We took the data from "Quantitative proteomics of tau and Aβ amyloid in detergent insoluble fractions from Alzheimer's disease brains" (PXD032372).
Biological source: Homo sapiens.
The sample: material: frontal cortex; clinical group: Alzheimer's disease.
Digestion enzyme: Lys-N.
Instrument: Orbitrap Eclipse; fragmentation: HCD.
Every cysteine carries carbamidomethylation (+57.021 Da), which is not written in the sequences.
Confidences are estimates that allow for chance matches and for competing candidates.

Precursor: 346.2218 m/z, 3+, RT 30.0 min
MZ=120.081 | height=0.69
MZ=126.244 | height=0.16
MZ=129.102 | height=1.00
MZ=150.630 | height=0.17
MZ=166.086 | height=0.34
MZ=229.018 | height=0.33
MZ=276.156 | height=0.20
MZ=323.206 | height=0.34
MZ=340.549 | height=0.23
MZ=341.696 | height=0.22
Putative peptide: KLLGHLVKE
Confidence: 90%
Explained intensity: 27%
Backbone bonds with an ion: 2 of 8
Neutral mass: 1035.644 Da
Order not shown by the fragments: K1-L3, G4-V7, K8-E9
Ion assignments: 276.156 y2, 323.206 b6-NH3^2+, 340.549 precursor-NH3^3+, 341.696 y6^2+